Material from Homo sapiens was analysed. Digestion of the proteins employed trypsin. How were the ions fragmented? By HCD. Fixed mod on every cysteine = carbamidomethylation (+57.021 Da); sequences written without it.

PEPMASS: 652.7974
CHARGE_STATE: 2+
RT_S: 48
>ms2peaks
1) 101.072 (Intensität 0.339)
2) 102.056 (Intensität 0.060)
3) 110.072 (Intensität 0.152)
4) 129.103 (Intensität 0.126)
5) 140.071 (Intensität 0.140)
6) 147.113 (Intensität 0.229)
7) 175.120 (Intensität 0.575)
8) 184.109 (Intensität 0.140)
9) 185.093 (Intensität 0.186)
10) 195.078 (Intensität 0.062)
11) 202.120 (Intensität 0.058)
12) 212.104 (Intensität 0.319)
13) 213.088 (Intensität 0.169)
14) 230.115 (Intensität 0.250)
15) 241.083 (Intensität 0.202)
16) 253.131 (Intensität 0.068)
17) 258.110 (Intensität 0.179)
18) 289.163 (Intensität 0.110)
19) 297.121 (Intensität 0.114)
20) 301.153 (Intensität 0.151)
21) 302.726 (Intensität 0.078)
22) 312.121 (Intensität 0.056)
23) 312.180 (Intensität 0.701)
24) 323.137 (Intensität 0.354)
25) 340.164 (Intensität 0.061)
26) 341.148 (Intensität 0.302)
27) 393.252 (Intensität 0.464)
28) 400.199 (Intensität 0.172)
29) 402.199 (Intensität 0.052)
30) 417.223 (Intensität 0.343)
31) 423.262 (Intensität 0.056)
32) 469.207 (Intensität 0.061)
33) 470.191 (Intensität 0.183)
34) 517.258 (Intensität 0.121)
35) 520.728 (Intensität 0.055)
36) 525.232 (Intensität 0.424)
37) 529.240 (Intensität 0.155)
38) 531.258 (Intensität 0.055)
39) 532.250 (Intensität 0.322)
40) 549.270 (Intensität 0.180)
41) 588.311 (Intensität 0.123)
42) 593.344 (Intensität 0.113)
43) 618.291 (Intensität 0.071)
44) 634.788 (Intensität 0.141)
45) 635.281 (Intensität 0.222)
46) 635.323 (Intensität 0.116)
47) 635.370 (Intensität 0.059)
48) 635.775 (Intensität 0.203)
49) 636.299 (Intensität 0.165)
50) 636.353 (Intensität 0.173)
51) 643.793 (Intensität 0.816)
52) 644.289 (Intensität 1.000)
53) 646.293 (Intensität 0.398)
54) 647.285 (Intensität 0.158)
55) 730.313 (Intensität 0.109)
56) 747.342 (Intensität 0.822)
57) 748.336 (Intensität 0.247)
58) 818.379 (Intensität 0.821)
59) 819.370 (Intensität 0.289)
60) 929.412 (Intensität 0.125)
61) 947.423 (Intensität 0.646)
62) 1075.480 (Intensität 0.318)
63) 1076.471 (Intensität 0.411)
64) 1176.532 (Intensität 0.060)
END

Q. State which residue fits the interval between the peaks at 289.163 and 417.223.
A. The gap comes to 128.060. The residue that fits is glutamine (Q), residue mass 128.059.

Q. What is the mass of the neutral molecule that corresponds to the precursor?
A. Computed: 1303.580 Da. Method: (m/z − 1.00728) × 2.

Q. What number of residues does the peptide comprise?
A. The peptide is 11 residues long.

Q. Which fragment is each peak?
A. 175.120: y1 +R, 289.163: y2 +N, 417.223: y3 +Q, 532.250: y4 +D, 646.293: y5 +N, 747.342: y6 +T, 818.379: y7 +A, 947.423: y8 +E, 1075.480: y9 +Q, 1176.532: y10 +T, 230.115: b2 +QT, 400.199: y3-NH3, 730.313: y6-NH3, 929.412: y8-H2O, 529.240: y9-H2O(2+), 212.104: b2-H2O, 213.088: b2-NH3, 340.164: b3-H2O, 341.148: b3-NH3, 469.207: b4-H2O, 470.191: b4-NH3, 101.072: a1, 202.120: a2, 643.793: parent-H2O(2+), 644.289: parent-NH3(2+), 258.110: QE internal, 102.056: immonium E

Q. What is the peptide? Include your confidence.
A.
* QTQEATNDQNR, 99%